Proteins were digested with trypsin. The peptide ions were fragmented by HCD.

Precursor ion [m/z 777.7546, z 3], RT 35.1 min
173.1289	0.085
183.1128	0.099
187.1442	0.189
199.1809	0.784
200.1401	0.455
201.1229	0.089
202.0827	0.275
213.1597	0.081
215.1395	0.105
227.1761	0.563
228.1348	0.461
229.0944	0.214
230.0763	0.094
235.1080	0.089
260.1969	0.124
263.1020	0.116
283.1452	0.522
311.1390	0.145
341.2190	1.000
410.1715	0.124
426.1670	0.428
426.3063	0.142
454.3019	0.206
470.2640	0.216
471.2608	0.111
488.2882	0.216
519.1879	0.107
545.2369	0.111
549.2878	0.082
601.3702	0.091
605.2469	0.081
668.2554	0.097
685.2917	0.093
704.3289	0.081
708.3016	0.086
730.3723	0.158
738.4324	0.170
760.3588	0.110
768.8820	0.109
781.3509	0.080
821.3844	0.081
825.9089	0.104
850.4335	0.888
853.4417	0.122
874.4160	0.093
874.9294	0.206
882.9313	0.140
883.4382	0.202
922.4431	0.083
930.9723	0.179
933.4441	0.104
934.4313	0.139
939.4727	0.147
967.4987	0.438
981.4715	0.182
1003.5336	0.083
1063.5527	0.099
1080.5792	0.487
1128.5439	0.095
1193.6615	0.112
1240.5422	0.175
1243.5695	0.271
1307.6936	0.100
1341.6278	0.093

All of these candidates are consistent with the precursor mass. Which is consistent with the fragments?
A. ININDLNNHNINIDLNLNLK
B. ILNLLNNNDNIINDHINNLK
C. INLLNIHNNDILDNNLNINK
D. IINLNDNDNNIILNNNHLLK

B (ILNLLNNNDNIINDHINNLK). Matched b and y ions stand at 4 for A, 16 for B, 7 for C and 7 for D.

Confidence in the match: confident
Peak labels:
m/z 341.2190: b3
m/z 199.1809: a2
m/z 227.1761: b2
m/z 1080.5792: y9
m/z 228.1348: internal LN
m/z 200.1401: internal LN-28
m/z 967.4987: y8
m/z 202.0827: internal ND-28
m/z 488.2882: y4
m/z 229.0944: internal NN
m/z 454.3019: b4
m/z 883.4382: y15(2+)+i
m/z 930.9723: y16-17(2+)
m/z 738.4324: y6
m/z 939.4727: y16(2+)
m/z 426.3063: a4
m/z 882.9313: y15(2+)
m/z 260.1969: y2
m/z 853.4417: y7
m/z 1193.6615: y10
m/z 471.2608: y4-17
m/z 768.8820: y13(2+)
m/z 825.9089: y14(2+)
m/z 1307.6936: y11
m/z 1063.5527: y9-17
m/z 230.0763: internal ND
m/z 874.4160: y15-17(2+)
m/z 601.3702: y5